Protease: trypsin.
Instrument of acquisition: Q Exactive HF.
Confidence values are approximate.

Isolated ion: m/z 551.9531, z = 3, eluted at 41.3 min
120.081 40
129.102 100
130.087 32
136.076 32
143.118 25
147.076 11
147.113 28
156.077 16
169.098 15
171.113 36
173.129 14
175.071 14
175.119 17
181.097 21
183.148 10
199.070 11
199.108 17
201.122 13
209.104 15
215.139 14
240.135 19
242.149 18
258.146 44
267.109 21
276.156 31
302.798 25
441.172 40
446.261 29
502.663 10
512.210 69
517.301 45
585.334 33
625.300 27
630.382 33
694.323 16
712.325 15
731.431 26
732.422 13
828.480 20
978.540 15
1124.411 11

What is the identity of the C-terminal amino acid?
K (lysine).

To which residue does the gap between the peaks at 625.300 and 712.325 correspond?
The residue matching the gap of 87.025 is serine (S), residue mass 87.032.

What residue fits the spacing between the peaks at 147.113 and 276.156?
The gap comes to 129.043. The residue that fits is glutamate (E), residue mass 129.043.

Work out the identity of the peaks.
147.11,y1 +K
276.16,y2 +E
446.26,y4 +GI
517.30,y5 +A
630.38,y6 +L
731.43,y7 +T
828.48,y8 +P
175.07,b2 +SS
441.17,b4 +EH
512.21,b5 +A
625.30,b6 +I
712.33,b7 +S
129.10,y1-H2O
130.09,y1-NH3
258.15,y2-H2O
147.08,a2
143.12,internal GI-CO
171.11,internal GI
173.13,internal IS-CO
181.10,internal PT-H2O
199.11,internal PT
201.12,internal IS
209.10,internal HA
215.14,internal TL
242.15,internal LAG
267.11,internal EH

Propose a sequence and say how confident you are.
SSEHAISNPTLAGIEK
Confidence: near certain

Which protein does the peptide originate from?
Cytochrome c oxidase polypeptide 5, mitochondrial (IFM53868_02946, A0ABQ1AFB3, Aspergillus udagawae), residues 53 to 68; it is shared, with other genes numbering 4.

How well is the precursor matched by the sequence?
The deviation from the calculated m/z of 551.9529 is +0.3 ppm.